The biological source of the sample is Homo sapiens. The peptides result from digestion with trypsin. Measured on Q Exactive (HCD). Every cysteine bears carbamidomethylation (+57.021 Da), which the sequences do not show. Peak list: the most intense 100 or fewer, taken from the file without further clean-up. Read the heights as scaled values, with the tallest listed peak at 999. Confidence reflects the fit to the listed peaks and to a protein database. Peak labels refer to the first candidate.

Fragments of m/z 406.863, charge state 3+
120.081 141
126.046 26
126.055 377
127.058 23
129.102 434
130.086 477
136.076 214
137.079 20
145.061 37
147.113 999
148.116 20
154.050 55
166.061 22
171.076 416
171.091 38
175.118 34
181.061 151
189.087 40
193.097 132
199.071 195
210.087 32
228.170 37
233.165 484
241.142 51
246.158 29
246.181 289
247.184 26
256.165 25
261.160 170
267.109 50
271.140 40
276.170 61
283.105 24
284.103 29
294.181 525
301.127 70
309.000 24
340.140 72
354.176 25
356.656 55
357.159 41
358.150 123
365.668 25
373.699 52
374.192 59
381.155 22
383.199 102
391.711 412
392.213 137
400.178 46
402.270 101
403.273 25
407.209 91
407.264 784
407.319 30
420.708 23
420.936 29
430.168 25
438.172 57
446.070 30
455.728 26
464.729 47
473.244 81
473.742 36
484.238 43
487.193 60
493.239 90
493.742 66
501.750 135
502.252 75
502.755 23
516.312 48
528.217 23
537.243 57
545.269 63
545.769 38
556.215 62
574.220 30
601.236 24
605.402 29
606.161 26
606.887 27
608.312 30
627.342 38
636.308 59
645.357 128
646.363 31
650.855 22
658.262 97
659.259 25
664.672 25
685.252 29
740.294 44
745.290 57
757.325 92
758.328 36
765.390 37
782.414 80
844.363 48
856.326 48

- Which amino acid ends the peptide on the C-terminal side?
  K = lysine.

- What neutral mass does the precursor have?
  Applying (m/z − 1.00728) × 3 yields 1217.567 Da.

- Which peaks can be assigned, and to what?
  147.113,y1 +K
246.181,y2 +V
402.270,y4 +GV
516.312,y5 +N
645.357,y6 +E
782.414,y7 +H
391.711,y7(2+)
473.244,y8(2+) +Y
501.750,y9(2+) +G
545.269,y10(2+) +S
574.220,b5
129.102,y1-18
130.086,y1-17
228.170,y2-18
627.342,y6-18
765.390,y7-17
383.199,y7-17(2+)
464.729,y8-17(2+)
493.239,y9-17(2+)
199.071,b2-18
556.215,b5-18
685.252,b6-18
856.326,b8-18
189.087,a2
145.061,internal-SG
256.165,internal-GVV
267.109,internal-HE
271.140,internal-NGV
301.127,internal-YH
358.150,internal-GYH
430.168,internal-YHE
438.172,internal-HENG
487.193,internal-GYHE
136.076,Imm-Y
137.079,Imm-Y+i
148.116,y1+i
247.184,y2+i
392.213,y7(2+)+i
403.273,y4+i
473.742,y8(2+)+i
493.742,y9-17(2+)+i
502.252,y9(2+)+i
502.755,y9(2+)+2i
545.769,y10(2+)+i
646.363,y6+i

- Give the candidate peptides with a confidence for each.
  {"ESGYHENGVVK": "99%"}

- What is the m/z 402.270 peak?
  The ion y4 accounts for m/z 402.270: the last 4 residues (GVVK), charge 1+.

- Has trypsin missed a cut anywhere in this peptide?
  None.